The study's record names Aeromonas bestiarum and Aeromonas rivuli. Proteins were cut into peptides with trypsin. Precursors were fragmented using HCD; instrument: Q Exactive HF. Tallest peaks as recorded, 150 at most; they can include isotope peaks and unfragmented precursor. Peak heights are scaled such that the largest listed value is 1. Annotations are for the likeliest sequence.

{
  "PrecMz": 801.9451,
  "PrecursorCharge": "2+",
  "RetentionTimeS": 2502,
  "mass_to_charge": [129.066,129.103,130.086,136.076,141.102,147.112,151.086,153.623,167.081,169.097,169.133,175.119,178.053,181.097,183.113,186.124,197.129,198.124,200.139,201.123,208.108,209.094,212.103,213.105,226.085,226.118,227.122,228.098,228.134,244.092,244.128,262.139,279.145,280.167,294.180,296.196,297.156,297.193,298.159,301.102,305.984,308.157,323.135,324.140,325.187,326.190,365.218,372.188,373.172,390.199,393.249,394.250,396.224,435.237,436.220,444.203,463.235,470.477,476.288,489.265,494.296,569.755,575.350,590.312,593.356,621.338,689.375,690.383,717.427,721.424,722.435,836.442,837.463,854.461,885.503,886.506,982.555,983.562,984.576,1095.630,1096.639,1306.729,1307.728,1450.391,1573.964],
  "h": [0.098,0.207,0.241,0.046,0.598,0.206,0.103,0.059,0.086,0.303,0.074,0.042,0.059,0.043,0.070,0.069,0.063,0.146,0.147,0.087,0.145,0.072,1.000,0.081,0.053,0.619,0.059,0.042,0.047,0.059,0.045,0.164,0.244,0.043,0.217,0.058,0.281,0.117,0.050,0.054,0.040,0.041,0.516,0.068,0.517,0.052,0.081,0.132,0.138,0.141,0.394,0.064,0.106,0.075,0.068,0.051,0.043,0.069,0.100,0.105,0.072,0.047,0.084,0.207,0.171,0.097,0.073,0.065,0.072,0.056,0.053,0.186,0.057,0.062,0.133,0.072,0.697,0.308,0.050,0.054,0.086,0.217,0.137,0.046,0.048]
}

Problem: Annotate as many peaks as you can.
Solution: 147.112 (y1 +K), 262.139 (y2 +D), 390.199 (y3 +Q), 489.265 (y4 +V), 590.312 (y5 +T), 689.375 (y6 +V), 885.503 (y8 +PV), 982.555 (y9 +P), 1095.630 (y10 +L), 1306.729 (y12 +PN), 169.097 (b2 +AP), 297.156 (b3 +Q), 621.338 (b6 +PNL), 129.103 (y1-H2O), 130.086 (y1-NH3), 244.128 (y2-H2O), 372.188 (y3-H2O), 373.172 (y3-NH3), 151.086 (b2-H2O), 279.145 (b3-H2O), 141.102 (a2), 294.180 (int(PPV)), 296.196 (int(PVV)), 325.187 (int(PNL)), 393.249 (int(PPVV)), 494.296 (int(PPVVT)), 298.159 (b3 isotope), 326.190 (int(PNL) isotope), 394.250 (int(PPVV) isotope), 690.383 (y6 isotope), 886.506 (y8 isotope), 983.562 (y9 isotope), 1307.728 (y12 isotope)

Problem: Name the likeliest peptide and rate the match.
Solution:
* APQPNLPPVVTVQDK [99%]